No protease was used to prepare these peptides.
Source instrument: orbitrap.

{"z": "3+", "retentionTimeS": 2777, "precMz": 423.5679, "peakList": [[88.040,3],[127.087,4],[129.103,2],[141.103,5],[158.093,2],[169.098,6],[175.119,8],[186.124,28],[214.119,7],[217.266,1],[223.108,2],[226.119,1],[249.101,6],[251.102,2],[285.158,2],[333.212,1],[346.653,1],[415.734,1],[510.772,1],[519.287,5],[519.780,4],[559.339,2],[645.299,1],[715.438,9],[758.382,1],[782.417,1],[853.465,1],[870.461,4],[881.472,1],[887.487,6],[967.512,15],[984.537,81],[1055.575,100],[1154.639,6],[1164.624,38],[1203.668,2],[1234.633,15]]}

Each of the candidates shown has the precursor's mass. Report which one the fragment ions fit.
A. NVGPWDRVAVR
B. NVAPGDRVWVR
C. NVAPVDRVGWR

Select B (NVAPGDRVWVR). Tally of matched b and y ions: 4 for A, 10 for B and 7 for C.

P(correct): 99%
Assignments:
y1 175.119
y4 559.339
y5 715.438
y6^2+ 415.734
y7 887.487
y8 984.537
y9 1055.575
y10 1154.639
b2 214.119
b3 285.158
y1-NH3 158.093
y7-NH3 870.461
y8-NH3 967.512
y9-H2O^2+ 519.287
y9-NH3^2+ 519.780
a2 186.124
internal-AP-CO 141.103
internal-AP 169.098
internal-APG 226.119
D immonium 88.040